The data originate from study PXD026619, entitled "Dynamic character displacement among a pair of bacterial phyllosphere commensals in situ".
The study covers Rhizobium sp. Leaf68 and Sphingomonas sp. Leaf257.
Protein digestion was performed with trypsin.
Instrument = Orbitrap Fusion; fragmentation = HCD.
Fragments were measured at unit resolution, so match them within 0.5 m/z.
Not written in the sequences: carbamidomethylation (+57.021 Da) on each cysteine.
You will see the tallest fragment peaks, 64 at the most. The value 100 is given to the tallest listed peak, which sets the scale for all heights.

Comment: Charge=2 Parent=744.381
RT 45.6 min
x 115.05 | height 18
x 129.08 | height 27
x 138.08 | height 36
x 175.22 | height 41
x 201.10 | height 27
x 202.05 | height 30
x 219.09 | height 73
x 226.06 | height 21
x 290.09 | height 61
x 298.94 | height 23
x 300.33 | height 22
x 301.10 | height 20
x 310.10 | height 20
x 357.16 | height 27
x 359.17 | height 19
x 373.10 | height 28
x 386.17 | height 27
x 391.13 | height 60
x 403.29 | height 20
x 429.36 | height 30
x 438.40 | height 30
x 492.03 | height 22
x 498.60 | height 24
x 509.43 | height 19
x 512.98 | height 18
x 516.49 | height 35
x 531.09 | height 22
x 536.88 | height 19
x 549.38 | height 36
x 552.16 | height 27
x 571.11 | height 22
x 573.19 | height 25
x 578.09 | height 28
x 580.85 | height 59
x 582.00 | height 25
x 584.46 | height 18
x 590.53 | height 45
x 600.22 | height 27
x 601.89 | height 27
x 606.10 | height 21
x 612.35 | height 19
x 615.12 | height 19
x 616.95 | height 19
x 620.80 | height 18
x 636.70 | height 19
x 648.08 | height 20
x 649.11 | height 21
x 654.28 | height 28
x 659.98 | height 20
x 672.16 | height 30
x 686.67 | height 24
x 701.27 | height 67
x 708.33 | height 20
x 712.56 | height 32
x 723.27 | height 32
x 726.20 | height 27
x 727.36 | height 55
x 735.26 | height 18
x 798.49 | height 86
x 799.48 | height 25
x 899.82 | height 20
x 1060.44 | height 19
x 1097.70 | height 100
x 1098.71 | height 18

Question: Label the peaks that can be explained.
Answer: y1 +R = 175.22, y3 +ID = 403.29, y4 +I = 516.49, y5 +G = 573.19, y6 +Q = 701.27, y7 +P = 798.49, y10 +PTT = 1097.70, y10++ = 549.38, b2 +AM(ox) = 219.09, b4 +AT = 391.13, y3-NH3 = 386.17, b2-H2O = 201.10, b4-H2O = 373.10, b7-H2O = 672.16, y2 or b3 = 290.09, parent-H2O++ = 735.26, y7 M+1 = 799.48, y10 M+1 = 1098.71

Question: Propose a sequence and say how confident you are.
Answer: AM(ox)ATPTTPQGIIDR
Probability: 99%

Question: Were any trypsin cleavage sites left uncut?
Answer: No, none.